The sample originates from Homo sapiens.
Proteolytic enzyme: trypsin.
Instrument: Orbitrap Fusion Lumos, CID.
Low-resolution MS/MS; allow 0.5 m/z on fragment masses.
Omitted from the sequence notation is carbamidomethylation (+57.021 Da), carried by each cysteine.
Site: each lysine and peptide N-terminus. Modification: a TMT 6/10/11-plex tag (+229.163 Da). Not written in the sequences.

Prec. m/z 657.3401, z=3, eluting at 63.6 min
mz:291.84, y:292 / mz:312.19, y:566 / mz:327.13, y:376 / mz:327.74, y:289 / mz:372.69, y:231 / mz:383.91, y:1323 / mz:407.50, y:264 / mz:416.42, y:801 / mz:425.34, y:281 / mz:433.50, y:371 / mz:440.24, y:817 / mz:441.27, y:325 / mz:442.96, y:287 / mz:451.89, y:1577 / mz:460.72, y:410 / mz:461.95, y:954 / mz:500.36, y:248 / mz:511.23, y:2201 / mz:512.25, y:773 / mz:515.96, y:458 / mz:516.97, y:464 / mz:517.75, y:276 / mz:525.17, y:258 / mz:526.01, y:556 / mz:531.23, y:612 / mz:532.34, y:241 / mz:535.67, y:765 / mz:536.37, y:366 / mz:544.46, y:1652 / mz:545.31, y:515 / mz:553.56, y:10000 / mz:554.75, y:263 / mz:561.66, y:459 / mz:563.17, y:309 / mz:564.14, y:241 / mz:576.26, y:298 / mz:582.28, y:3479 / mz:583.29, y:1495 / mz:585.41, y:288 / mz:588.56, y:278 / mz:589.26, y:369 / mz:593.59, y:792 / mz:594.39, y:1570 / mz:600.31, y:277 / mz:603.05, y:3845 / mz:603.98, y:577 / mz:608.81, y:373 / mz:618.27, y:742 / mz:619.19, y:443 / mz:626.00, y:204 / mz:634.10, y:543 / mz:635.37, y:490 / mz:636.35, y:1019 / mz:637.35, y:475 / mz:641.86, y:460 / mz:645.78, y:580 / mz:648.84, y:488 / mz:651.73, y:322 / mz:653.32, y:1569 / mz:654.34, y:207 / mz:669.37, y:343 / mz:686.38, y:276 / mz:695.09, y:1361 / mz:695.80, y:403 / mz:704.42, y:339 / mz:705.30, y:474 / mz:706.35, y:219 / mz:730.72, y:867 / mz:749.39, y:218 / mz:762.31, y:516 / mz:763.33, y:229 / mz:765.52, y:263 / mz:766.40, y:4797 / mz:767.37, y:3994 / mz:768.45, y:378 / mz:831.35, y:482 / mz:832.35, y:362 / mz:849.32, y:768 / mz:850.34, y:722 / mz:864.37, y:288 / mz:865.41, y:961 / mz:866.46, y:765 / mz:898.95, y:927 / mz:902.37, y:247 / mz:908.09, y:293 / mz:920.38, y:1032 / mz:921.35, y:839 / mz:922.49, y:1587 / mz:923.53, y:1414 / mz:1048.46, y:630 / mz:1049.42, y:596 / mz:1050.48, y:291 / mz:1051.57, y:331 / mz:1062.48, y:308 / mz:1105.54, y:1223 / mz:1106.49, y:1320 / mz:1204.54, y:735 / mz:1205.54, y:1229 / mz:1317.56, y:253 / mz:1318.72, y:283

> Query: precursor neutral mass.
The value is 1968.998 Da, the product of (m/z − 1.00728) and 3.

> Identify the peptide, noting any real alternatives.
DWSSGSAQGVIAAAQHR
Confidence: high

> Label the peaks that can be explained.
312.19: y2, 383.91: y7 2+, 440.24: y3, 441.27: y3 isotope, 451.89: y14 3+, 461.95: y9 2+, 511.23: y4, 512.25: y4 isotope, 531.23: b2, 532.34: b2 isotope, 544.46: b9-H2O 2+, 553.56: b9 2+, 582.28: y5, 583.29: y5 isotope, 600.31: b3-H2O, 603.05: b10 2+, 618.27: b3, 636.35: y6-NH3, 637.35: y6-NH3 isotope, 653.32: y6, 654.34: y6 isotope, 695.09: b12 2+, 705.30: b4, 706.35: b4 isotope, 730.72: b13 2+, 749.39: y7-NH3, 762.31: b5, 763.33: b5 isotope, 766.40: y7, 831.35: b6-H2O, 849.32: b6, 865.41: y8, 902.37: b7-H2O, 920.38: b7, 922.49: y9, 1048.46: b8, 1105.54: b9, 1204.54: b10, 1317.56: b11

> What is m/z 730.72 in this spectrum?
The signal at m/z 730.72 is annotated b13 2+: the first 13 residues (DWSSGSAQGVIAA), charge 2+.

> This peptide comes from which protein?
Transcription factor 20 (TCF20, Q9UGU0), residues 1099 to 1115.

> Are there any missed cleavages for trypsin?
None were missed.

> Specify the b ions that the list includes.
b2, b3, b4, b5, b6, b7, b8, b9, b10, b11, b12 and b13.